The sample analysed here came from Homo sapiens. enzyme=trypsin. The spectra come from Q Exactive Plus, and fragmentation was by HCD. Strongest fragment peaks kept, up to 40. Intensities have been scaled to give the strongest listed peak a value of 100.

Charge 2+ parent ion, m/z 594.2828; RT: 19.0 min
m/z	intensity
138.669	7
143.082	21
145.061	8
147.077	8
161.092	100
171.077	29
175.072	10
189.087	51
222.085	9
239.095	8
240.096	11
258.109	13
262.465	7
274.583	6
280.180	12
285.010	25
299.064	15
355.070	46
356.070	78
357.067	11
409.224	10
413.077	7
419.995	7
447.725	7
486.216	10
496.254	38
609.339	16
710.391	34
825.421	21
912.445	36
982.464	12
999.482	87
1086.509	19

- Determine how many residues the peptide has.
  It contains 11 residues.

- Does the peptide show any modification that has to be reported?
  Yes. Reportable: a SILAC label on K11.

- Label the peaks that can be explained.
  280.180: y2, 409.224: y3, 496.254: y4, 609.339: y5, 710.391: y6, 825.421: y7, 912.445: y8, 999.482: y9, 1086.509: y10, 189.087: b2, 447.725: y8-H2O^2, 171.077: b2-H2O, 258.109: b3-H2O, 161.092: a2, 147.077: int(SS-CO), 175.072: int(SS)

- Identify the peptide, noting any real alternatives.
  TSSSDTLSEEK[Label:2H(4)]
Est. probability: 99%

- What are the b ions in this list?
  b2.